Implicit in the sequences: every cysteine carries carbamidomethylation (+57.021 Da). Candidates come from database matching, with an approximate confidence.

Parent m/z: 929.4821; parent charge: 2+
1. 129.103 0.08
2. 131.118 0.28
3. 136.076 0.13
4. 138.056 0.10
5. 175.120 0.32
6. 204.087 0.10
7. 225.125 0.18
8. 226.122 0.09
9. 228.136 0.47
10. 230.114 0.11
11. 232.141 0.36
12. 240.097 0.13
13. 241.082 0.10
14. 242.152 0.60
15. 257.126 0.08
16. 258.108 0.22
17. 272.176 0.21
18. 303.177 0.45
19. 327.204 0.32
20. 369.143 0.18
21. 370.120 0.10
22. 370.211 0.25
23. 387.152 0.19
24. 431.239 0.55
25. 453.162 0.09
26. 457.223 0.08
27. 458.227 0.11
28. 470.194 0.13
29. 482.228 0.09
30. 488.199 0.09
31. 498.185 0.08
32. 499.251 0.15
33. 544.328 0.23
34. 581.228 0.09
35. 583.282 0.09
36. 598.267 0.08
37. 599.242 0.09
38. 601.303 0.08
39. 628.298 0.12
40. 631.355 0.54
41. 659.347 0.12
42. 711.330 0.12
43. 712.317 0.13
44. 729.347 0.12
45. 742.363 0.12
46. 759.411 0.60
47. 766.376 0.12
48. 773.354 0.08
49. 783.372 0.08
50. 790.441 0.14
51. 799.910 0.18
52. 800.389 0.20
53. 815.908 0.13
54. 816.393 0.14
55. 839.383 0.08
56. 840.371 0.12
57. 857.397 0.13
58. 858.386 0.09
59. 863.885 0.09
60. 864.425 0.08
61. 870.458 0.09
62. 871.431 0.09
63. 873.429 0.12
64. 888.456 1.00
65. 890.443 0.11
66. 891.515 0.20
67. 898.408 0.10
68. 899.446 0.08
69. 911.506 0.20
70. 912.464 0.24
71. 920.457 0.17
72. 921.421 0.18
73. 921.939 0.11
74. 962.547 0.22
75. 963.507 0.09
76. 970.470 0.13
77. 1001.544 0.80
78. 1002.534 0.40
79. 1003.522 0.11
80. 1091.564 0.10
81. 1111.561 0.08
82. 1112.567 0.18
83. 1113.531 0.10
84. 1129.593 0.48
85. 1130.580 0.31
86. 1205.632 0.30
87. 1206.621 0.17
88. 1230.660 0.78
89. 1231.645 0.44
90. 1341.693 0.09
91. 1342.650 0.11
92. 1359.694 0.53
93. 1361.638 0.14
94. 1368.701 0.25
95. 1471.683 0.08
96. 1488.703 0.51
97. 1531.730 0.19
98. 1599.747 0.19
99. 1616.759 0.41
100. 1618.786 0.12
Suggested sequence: LQQEETQLEQSIQAGR, very high
Modified residues: none
Chemical formula: C76H128N24O30
Explained intensity: 59%
Cleavages seen: 14 of 15
Source protein: Epidermal growth factor receptor substrate 15-like 1 (EPS15L1, Q9UBC2)
Residues: 508-523
Taxon: Homo sapiens
Precursor neutral mass: 1856.950 Da
Residues the ladder does not order: L1-Q2
Matched peaks: 888.456 is y8; 1001.544 is y9; 1230.660 is y11; 242.152 is b2; 759.411 is y7; 431.239 is y4; 631.355 is y6; 1359.694 is y12; 1488.703 is y13; 1129.593 is y10; 303.177 is y3; 1616.759 is y14; 232.141 is y2; 175.120 is y1; 370.211 is b3; 544.328 is y5; 258.108 is QE internal; 800.389 is y14-NH3++; 1599.747 is y14-NH3; 387.152 is QEE internal; 225.125 is b2-NH3; 1112.567 is y10-NH3; 369.143 is QEE-H2O internal; 920.457 is prec-H2O++; 499.251 is b4; 240.097 is QE-H2O internal; 857.397 is b7; 712.317 is b6-NH3; 970.470 is b8; 729.347 is b6; 711.330 is b6-H2O; 840.371 is b7-NH3; 628.298 is b5; 458.227 is LEQS internal; 1342.650 is y12-NH3; 230.114 is TQ internal; 482.228 is b4-NH3; 870.458 is y8-H2O; 871.431 is y8-NH3; 488.199 is QEET internal; 1341.693 is y12-H2O; 839.383 is b7-H2O; 864.425 is y15-NH3++; 1471.683 is y13-NH3; 257.126 is QQ internal

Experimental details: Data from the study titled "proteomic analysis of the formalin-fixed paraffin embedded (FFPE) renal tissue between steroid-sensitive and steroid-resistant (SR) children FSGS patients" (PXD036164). The sample was taken from Homo sapiens. Proteins were cut into peptides with trypsin. Acquired on Q Exactive HF with HCD.